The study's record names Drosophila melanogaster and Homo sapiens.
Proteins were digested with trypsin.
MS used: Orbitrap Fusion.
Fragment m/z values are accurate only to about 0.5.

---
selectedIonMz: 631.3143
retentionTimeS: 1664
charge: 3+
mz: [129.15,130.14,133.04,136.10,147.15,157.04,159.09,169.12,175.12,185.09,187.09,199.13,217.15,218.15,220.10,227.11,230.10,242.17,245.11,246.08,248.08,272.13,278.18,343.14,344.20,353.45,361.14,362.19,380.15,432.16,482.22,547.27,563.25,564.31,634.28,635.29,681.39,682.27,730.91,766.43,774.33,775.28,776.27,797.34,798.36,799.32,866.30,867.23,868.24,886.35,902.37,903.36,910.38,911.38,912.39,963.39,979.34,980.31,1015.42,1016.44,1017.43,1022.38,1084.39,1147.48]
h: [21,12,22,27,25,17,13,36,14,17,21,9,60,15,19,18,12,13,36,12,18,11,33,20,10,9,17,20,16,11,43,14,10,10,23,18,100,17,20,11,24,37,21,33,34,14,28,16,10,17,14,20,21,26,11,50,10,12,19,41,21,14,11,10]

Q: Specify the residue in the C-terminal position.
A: Lysine [K].

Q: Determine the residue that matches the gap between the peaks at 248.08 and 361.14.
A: That is a gap of 113.06, so it matches leucine or isoleucine (L/I) (residue mass 113.08).

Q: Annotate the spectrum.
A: 681.39 = y11 2+ | 278.18 = y2 | 147.15 = y1 | 133.04 = a1 | 129.15 = y1-H2O | 903.36 = y7-H2O | 730.91 = y12 2+ | 343.14 = b3-H2O | 220.10 = a2 | 248.08 = b2 | 361.14 = b3 | 1022.38 = y8 | 159.09 = W immonium | 230.10 = b2-H2O | 766.43 = y13 2+ | 432.16 = b4

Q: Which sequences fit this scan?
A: C(cam)SLAVPEITKDWVDMK
Certainty: 0.99

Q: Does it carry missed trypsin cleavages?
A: The enzyme failed to cut after K10, giving a count of 1.

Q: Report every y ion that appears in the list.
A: y1, y2, y8, y11, y12 and y13.

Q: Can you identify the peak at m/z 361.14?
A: Peak at m/z 361.14, assigned b3: the first 3 residues (CSL), charge 1+.

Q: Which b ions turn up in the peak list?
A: b2, b3 and b4.